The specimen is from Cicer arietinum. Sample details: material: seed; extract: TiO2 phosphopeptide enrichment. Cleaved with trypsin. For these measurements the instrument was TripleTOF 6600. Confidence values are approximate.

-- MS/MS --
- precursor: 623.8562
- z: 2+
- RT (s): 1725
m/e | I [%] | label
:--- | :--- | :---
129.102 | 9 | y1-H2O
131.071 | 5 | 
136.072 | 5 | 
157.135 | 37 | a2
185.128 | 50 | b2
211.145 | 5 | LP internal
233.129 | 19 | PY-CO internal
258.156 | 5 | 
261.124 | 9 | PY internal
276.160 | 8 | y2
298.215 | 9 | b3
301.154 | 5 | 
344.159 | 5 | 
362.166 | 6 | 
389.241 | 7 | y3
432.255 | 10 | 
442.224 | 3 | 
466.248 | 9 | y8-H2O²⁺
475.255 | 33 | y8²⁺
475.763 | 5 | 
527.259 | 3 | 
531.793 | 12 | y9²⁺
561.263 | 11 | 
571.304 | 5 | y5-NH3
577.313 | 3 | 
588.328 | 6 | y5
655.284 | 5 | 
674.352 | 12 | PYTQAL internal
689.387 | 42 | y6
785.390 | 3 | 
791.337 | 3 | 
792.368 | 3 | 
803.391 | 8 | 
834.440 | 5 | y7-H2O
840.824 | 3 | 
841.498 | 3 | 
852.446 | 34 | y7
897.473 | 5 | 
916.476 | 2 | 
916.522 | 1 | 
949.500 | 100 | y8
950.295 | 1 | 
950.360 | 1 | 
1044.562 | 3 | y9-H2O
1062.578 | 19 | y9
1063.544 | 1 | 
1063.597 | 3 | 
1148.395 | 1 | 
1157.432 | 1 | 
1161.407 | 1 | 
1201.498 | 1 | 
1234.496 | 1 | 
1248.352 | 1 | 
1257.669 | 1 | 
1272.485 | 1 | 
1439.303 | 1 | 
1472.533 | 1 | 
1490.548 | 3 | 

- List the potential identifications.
  1) AILPYTQALEK | secure, 99%

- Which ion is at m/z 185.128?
  m/z 185.128 corresponds to b2, i.e. the first 2 residues (AI), charge 1+.